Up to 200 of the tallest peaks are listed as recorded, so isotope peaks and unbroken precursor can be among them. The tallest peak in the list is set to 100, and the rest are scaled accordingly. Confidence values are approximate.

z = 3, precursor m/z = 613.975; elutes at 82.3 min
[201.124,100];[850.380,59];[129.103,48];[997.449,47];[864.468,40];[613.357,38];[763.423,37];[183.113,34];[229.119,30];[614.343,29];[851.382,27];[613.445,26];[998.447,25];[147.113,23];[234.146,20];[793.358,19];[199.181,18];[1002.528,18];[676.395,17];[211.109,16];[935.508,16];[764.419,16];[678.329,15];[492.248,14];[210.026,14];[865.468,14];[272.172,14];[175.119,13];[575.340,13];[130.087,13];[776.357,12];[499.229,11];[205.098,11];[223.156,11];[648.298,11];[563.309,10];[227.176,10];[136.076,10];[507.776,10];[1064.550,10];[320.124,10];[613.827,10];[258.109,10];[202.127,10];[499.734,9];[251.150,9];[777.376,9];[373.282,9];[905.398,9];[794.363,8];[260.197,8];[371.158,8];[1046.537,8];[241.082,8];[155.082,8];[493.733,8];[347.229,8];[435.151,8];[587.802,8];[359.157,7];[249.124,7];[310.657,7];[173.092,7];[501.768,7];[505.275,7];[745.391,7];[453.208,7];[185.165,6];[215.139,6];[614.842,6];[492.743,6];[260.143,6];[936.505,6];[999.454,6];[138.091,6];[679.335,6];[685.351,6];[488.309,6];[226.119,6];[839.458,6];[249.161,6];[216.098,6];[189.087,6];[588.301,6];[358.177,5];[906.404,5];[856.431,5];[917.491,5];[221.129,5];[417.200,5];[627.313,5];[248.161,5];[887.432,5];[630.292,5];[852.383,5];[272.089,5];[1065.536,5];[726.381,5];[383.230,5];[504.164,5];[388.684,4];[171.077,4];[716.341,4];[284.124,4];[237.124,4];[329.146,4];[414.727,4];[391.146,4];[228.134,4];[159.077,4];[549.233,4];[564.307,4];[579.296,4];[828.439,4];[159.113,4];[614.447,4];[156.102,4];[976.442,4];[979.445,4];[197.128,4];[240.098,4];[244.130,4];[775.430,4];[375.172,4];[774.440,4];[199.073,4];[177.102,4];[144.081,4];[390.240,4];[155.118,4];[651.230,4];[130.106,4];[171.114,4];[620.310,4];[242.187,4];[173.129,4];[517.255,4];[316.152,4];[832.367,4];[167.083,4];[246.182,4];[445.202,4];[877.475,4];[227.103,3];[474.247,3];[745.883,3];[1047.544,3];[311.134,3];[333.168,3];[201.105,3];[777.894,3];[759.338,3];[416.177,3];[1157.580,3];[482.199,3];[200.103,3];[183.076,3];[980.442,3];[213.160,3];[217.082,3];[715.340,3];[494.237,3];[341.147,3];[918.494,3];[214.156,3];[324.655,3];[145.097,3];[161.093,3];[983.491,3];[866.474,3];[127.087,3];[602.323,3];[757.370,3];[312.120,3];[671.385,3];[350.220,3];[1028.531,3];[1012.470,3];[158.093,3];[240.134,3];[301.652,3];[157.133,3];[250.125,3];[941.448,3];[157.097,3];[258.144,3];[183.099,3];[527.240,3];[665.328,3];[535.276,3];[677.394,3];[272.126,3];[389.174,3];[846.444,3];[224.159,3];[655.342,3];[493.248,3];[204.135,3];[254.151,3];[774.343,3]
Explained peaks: y1-H2O 129.103; y8 864.468; y7 763.423; y1 147.113; y6 676.395; y9 935.508; y7 iso1 764.419; y8 iso1 865.468; y5 575.340; y1-NH3 130.087; b7 776.357; b6 648.298; y10 1064.550; y3 373.282; b8 905.398; y2 260.197; y10-H2O 1046.537; y11-H2O++ 587.802; b8++ 453.208; b2 260.143; y9 iso1 936.505; y4 488.309; y11-H2O++ iso1 588.301; b8 iso1 906.404; y9-H2O 917.491; internal TSDI 417.200; b6-H2O 630.292; b7++ 388.684; internal QEA 329.146; internal STSD 391.146; b5 549.233; b9 976.442; b3 375.172; y1-H2O iso1 130.106; a6 620.310; y2-H2O 242.187; internal SDI 316.152; y10-H2O iso1 1047.544; internal QEA-H2O 311.134; b7-NH3 759.338; y9-H2O iso1 918.494; b6++ 324.655; y8 iso2 866.474; y6 iso1 677.394
Interpretation: MKDSSVQEATSTSDILK, 0.99
Elemental formula: C75H130N20O31S
Calculated monoisotopic mass: 1838.8932 Da
Share of listed intensity explained: 25%
Backbone bonds with an ion: 14 of 16
Protein match: Serine/arginine repetitive matrix protein 1 (Srrm1, Q52KI8)
Position in protein: 230-246
Neutral mass: 1838.903 Da
Stretches of unproven order: M1-K2

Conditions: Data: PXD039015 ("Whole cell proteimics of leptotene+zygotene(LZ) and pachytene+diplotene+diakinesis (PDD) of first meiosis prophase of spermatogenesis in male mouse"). Organism: Mus musculus. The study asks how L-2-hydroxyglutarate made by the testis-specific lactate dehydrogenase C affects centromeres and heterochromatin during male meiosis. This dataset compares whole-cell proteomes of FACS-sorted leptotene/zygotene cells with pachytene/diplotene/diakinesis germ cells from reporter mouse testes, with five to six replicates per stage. Cleaved with trypsin. The mass spectrometer used was Q Exactive Plus, with HCD as the fragmentation method.